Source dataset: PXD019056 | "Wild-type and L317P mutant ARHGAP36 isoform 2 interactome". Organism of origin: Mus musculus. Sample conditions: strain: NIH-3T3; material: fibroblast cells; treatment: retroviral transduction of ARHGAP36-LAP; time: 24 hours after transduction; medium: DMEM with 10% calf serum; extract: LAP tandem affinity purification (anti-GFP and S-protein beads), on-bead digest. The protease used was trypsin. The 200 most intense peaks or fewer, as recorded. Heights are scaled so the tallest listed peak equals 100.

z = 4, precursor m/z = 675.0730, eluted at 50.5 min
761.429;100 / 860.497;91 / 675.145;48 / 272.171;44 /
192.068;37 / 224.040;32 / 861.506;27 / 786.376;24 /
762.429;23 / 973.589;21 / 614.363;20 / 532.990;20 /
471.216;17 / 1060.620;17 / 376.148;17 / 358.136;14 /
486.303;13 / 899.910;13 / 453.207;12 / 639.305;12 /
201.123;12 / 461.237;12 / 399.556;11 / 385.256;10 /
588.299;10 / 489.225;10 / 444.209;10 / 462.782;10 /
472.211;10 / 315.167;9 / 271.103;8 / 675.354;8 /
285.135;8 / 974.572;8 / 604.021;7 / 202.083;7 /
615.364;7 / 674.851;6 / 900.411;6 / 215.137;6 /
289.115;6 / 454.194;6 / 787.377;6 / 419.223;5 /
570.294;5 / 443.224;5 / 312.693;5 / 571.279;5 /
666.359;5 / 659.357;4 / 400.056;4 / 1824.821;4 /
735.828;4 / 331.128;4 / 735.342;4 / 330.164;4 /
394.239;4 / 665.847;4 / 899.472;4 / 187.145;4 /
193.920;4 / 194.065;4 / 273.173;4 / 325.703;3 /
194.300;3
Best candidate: SIEYC[Propionamide]DVDHRLPGNQIFGYGQSK, 0.90
Modified residues: propionamide on C5
Formula: C118H177N33O38S
Protein match: RNA binding motif protein 6 (Rbm6, S4R1W5)
Taxon: Mus musculus
Precursor neutral mass: 2696.263 Da
Residues the ladder does not order: S1-I2, Y4-G13, N14-Q15, G18-Y19, G20-K23
Interpreted peaks:
419.223 y4
639.305 y6
786.376 y7
571.279 y10²⁺
201.123 b2
330.164 b3
899.910 b15²⁺
787.377 y7 M+1
900.411 b15²⁺ M+1
Likely co-fragmented peptide: SSNSLVFQTLPR, charge 2, m/z 674.86; its peaks: y2 272.171, b3 289.115, b4 376.148, y3 385.256, y4 486.303, b5 489.225, b6 588.299, y5 614.363, y6 761.429, y7 860.497